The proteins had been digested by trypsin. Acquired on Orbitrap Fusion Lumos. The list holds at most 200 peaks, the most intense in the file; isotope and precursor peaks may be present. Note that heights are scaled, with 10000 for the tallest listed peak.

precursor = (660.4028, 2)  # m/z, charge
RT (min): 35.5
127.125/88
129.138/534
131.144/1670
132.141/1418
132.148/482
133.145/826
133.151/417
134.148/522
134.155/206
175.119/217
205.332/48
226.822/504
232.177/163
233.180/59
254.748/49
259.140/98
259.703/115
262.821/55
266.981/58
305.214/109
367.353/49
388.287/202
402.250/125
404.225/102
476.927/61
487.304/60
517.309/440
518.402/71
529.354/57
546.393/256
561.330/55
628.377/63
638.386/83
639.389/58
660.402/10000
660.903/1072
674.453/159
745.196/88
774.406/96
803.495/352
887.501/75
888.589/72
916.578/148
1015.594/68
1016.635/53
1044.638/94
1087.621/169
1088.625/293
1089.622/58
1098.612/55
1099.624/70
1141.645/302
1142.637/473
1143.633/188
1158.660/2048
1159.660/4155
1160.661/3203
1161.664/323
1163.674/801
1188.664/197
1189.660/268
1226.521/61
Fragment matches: parent++ = 660.402 | reporter ion = 131.144 | reporter ion = 132.141 | parent++ 13C = 660.903 | reporter ion = 133.145 | reporter ion = 129.138 | reporter ion = 134.148 | reporter ion = 132.148 | y5 = 517.309 | reporter ion = 133.151 | b4 = 803.495 | b2 = 546.393 | y1 = 175.119 | reporter ion = 134.155 | b3 = 674.453 | b5 = 916.578 | b4++ = 402.250 | tag ion = 305.214 | y4 = 404.225 | y2-NH3 = 259.140 | y7 = 774.406 | b7 = 1044.638 | reporter ion = 127.125 | y8 = 887.501 | a5 = 888.589 | a2 = 518.402 | b6++ = 487.304 | a7 = 1016.635
First choice: K[+304.2071]LQELGATR
Confidence: 0.90
Formula: C51[13C]7H103N15[15N]2O17; Calculated monoisotopic mass: 1318.7893 Da; Mass error: +1.3 ppm; Share of listed intensity explained: 58%; Cleavages seen: 8 of 8; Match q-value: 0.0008; Precursor neutral mass: 1318.791 Da; Residues whose order the peaks leave open: none